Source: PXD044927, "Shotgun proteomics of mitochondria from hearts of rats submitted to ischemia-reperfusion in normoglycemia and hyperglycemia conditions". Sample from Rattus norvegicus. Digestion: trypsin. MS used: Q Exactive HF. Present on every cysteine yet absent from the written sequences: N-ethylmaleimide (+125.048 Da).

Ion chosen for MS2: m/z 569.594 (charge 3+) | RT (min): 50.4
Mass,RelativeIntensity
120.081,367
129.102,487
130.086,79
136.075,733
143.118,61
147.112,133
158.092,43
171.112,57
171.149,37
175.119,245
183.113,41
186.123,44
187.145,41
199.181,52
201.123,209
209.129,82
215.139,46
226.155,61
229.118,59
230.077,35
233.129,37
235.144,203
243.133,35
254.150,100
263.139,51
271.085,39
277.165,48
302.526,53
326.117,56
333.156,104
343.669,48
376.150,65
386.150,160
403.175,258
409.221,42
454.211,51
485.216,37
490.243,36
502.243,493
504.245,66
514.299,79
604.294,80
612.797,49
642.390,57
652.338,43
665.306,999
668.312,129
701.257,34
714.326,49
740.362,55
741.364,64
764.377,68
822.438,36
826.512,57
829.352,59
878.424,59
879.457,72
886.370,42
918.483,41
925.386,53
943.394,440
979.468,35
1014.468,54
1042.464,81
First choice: KPCPYDGGVYVCR (confident)
Calculated monoisotopic mass: 1705.7592 Da
Share of listed intensity explained: 60%
Bond coverage: 10 of 12
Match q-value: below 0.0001
Assigned peaks:
y1 +R: 175.119
y2 +C: 403.175
y3 +V: 502.243
y4 +Y: 665.306
y4^2: 333.156
y5 +V: 764.377
y7 +GG: 878.424
b2 +KP: 226.155
b3 +C: 454.211
b5 +PY: 714.326
b6 +D: 829.352
b7 +G: 886.370
b8 +G: 943.394
b9 +V: 1042.464
y1-NH3: 158.092
y2-NH3: 386.150
y3-NH3: 485.216
b2-NH3: 209.129
b8-H2O: 925.386
a9: 1014.468
internal DGG: 230.077
internal VY-CO: 235.144
internal VY: 263.139
internal PC: 326.117
internal PYD: 376.150
internal PCPYD: 701.257
imm. Y: 136.075